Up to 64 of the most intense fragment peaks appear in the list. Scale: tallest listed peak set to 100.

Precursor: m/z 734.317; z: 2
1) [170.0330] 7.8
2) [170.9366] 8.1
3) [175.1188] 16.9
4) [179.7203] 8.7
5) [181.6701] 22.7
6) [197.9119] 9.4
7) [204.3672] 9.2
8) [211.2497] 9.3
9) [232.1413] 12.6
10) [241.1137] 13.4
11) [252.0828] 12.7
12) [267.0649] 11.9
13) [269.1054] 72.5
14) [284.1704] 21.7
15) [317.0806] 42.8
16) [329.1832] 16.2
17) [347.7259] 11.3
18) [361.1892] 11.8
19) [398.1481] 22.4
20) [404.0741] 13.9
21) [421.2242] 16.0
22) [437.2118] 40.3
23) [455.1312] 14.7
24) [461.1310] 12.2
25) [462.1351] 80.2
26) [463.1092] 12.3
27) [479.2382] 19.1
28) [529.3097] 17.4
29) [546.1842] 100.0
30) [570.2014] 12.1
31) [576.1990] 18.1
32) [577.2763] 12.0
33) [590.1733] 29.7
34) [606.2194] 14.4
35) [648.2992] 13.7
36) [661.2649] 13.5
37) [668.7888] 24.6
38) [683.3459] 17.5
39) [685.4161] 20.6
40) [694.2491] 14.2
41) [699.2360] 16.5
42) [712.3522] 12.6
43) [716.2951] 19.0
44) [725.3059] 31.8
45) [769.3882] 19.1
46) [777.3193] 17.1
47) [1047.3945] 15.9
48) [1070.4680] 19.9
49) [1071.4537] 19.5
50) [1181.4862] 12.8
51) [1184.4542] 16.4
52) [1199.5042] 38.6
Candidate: MHEGDEGPGHHHK
Certainty: 99%
Modifications: none; Chemical formula: C60H86N22O20S; Matched intensity: 35%; Cleavages seen: 9 of 12; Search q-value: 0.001; Protein match: Protein S100-A9 (S100A9, P06702); Organism: Homo sapiens; Observed mass: 1466.619 Da; Order not fixed by the main ion series: G4-D5, P8-H10
Fragment annotation: 241.1137 [a2]; 269.1054 [b2]; 284.1704 [y2]; 398.1481 [b3]; 421.2242 [y3]; 570.2014 [b5]; 661.2649 [b12(2+)]; 668.7888 [y12(2+)]; 699.2360 [b6]; 712.3522 [y6]; 725.3059 [parent-H2O(2+)]; 769.3882 [y7]; 1047.3945 [b10]; 1070.4680 [y10]; 1181.4862 [y11-H2O]; 1184.4542 [b11]; 1199.5042 [y11]

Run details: The sample analysed here came from Homo sapiens. Sample details: material: decellularized lung tissue. Proteins were digested with trypsin. These are HCD spectra acquired on Orbitrap Fusion Lumos.